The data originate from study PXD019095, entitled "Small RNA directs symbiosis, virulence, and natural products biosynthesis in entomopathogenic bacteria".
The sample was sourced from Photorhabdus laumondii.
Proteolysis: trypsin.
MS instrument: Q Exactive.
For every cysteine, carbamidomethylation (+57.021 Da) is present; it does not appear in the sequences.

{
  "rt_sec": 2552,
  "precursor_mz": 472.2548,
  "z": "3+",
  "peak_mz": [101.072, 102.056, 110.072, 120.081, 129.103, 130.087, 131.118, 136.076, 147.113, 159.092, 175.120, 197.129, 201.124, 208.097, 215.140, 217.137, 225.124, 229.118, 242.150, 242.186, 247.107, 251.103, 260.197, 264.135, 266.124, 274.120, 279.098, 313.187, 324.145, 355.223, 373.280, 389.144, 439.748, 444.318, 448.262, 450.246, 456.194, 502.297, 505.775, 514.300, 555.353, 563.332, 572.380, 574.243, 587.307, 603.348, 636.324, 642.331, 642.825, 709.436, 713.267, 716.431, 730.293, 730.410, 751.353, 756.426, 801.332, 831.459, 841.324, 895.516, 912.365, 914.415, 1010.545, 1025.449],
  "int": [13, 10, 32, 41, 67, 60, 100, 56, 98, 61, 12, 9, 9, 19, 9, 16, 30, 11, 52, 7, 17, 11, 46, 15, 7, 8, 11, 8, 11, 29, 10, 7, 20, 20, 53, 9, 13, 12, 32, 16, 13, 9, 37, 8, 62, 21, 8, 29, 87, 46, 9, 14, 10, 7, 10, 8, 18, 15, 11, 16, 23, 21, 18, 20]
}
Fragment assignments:
147.113	y(1) +K
260.197	y(2) +L
373.280	y(3) +L
444.318	y(4) +A
572.380	y(5) +Q
709.436	y(6) +H
355.223	y(6)++
895.516	y(7) +W
448.262	y(7)++
1010.545	y(8) +D
505.775	y(8)++
587.307	y(9)++ +Y
242.150	b(2) +LQ
129.103	y(1)-H2O
130.087	y(1)-NH3
242.186	y(2)-H2O
555.353	y(5)-NH3
439.748	y(7)-NH3++
642.331	y(10)-H2O++
642.825	y(10)-NH3++
225.124	b(2)-NH3
1025.449	b(8)-NH3
251.103	internal YD-CO
266.124	internal HQ
279.098	internal YD
313.187	internal QAL
324.145	internal WH
450.246	internal HQAL
101.072	imm(Q)
110.072	imm(H)
136.076	imm(Y)
159.092	imm(W)
Leading candidate: LQYDWHQALLK
Probability: 99%
Next best: none close
PTMs: none
Formula: C67H99N17O17
Mass error: +1.5 ppm
Share of listed intensity explained: 68%
Backbone bonds with an ion: 9 of 10
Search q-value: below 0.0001
Neutral mass: 1413.743 Da
Order not shown by the fragments: L1-Q2